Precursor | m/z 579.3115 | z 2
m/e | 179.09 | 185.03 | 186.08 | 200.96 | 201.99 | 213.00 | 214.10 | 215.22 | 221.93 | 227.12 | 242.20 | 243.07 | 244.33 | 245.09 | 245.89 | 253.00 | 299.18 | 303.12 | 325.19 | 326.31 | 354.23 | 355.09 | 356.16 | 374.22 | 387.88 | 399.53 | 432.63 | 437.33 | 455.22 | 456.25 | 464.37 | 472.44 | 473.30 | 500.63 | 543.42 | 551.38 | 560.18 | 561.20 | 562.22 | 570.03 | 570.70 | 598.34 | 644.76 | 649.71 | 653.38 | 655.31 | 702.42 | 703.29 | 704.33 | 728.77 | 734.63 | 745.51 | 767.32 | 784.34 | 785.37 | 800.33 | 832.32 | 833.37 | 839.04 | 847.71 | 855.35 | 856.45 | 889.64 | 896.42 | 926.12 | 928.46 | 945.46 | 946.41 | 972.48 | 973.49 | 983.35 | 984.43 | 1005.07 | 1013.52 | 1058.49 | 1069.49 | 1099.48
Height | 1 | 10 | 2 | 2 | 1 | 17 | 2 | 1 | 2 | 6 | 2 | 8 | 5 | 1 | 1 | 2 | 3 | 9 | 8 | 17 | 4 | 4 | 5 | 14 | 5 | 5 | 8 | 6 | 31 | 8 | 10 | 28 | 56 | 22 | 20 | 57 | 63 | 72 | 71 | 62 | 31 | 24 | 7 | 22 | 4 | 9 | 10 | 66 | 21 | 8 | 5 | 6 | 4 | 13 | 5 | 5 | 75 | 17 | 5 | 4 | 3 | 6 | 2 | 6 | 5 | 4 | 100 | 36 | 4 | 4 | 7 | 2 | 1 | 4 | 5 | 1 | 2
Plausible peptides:
1. VLLEE[Methyl]GEAQR: 0.90
PTMs: methylation on E5 | Chemical formula: C49H84N14O18 | Theoretical neutral mass: 1156.6088 Da | Mass error: -0.3 ppm | Intensity explained: 59% | Bonds covered: 9 of 9 | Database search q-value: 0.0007 | Protein match: Ubiquitin-like protein 4A (UBL4A, P11441) | Location: 77-86 | Residues the ladder does not order: none
Ion assignments: y2 (303.12), y3 (374.22), y5 (560.18), y6 (703.29), y7 (832.32), y8 (945.46), y8^2 (473.30), y9 (1058.49), b2 (213.00), b3 (326.31), b4 (455.22), b5 (598.34), b6 (655.31), b7 (784.34), b8 (855.35), b9 (983.35), y3-H2O (356.16), y8-NH3 (928.46), y8-H2O^2 (464.37), b4-H2O (437.33), a2 (185.03), prec-H2O^2 (570.03), b4 isotope (456.25), y6 isotope (704.33), b7 isotope (785.37), y7 isotope (833.37), y8 isotope (946.41), b9 isotope (984.43)

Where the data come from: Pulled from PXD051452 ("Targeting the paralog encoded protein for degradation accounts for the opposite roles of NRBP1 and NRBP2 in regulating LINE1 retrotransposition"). Source organism: Homo sapiens. Conditions of this sample: strain: MCF-7; material: cells; extract: immunoprecipitate, in-gel trypsin digest. The enzyme used for digestion was trypsin. Fragment m/z values are accurate only to about 0.5.